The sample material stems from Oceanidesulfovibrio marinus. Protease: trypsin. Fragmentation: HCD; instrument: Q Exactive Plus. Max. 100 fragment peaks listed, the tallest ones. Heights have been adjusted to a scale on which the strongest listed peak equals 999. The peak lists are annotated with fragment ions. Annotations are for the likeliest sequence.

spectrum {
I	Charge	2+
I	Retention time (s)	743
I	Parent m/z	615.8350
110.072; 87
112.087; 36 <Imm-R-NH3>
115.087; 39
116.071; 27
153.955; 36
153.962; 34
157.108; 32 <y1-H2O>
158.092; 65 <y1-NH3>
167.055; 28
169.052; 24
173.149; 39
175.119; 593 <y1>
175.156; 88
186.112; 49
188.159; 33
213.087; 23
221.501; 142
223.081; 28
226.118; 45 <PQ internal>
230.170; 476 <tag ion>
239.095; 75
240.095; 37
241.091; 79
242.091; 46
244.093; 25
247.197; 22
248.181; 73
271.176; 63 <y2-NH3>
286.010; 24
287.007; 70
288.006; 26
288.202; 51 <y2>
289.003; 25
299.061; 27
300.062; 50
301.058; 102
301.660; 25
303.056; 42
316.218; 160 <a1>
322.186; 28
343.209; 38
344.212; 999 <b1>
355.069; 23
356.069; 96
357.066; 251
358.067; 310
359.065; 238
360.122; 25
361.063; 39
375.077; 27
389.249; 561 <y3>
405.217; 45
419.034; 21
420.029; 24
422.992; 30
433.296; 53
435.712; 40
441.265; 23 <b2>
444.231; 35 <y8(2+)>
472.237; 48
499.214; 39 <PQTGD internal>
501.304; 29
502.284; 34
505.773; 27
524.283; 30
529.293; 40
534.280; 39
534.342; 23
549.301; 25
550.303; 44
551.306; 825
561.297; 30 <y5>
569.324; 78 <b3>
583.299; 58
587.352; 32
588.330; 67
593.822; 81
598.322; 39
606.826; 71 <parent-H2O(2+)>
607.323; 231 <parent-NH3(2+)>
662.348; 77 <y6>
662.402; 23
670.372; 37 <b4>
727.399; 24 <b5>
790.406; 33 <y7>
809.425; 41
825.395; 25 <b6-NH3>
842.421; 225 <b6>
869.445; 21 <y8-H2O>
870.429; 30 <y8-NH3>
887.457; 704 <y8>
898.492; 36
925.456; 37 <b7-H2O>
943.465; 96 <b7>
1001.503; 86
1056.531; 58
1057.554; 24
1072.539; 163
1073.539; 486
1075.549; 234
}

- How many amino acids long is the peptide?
  Peptide length = 9 residues.

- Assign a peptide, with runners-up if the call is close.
  [TMT6plex]-NPQTGDTIR (high)